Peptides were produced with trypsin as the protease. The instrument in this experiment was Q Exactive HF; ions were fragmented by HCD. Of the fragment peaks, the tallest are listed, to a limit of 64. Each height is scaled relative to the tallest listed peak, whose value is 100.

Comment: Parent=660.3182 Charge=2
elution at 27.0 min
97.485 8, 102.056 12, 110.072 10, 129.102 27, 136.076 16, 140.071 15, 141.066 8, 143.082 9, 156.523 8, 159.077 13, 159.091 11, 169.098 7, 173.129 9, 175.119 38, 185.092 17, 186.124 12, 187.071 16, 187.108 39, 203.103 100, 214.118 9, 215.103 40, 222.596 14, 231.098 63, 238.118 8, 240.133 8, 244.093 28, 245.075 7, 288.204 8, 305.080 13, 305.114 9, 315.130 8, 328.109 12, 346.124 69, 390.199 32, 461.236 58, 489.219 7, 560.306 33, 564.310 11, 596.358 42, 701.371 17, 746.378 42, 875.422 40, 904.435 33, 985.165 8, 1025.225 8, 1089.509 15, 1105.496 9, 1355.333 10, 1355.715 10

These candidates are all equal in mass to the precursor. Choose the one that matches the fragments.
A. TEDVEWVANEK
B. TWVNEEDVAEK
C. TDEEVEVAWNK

Option A. Looking at matched b and y ions, we get 8 for A, 0 for B and 2 for C.

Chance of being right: 90%
Fragment ions: imm. E = 102.06, y1-H2O = 129.10, imm. W = 159.09, internal DV-CO = 187.11, a2 = 203.10, internal DV = 215.10, b2 = 231.10, internal NE = 244.09, internal ED = 245.08, internal ANE = 315.13, b3-H2O = 328.11, b3 = 346.12, y3 = 390.20, y4 = 461.24, y5 = 560.31, y6 = 746.38, y7 = 875.42, y9 = 1089.51